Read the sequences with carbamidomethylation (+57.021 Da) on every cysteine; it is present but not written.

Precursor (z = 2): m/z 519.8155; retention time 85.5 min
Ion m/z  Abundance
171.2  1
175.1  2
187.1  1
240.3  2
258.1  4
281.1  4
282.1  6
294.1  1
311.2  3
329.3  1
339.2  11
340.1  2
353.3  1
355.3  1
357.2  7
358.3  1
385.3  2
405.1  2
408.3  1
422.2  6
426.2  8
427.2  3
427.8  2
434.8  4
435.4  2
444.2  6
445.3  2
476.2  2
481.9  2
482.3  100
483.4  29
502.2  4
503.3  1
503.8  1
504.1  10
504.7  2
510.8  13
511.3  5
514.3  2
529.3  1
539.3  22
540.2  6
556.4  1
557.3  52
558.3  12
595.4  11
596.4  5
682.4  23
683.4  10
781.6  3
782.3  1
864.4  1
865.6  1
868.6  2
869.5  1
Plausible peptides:
- GLSVSLPPLR: 0.99
Calculated mass: 1037.6233 Da
Error: -6.6 ppm
Explained intensity: 81%
Bonds covered: 5 of 9
Species: Prymnesium parvum
Order taken from the database: G1-L2, P7-R10
Assigned peaks: {"258.1": "b3", "339.2": "b4-H2O", "357.2": "b4", "358.3": "b4 13C", "426.2": "b5-H2O", "434.8": "y8²⁺", "444.2": "b5", "445.3": "b5 13C", "482.3": "y4", "483.4": "y4 13C", "510.8": "prec-H2O²⁺", "539.3": "b6-H2O", "540.2": "b6-H2O 13C", "557.3": "b6", "558.3": "b6 13C", "595.4": "y5", "596.4": "y5 13C", "682.4": "y6", "683.4": "y6 13C", "781.6": "y7", "868.6": "y8", "869.5": "y8 13C"}

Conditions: Source organism: Prymnesium parvum. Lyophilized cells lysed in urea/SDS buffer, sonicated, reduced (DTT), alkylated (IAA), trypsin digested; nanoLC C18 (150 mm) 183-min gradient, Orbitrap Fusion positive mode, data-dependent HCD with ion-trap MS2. Sample conditions: strain: 12B1; material: lyophilized cell pellet; extract: tryptic peptides (urea/SDS lysate). The digest was prepared with trypsin. Mass spectrometer Orbitrap Fusion, fragmentation CID. Low-resolution MS/MS; allow 0.5 m/z on fragment masses.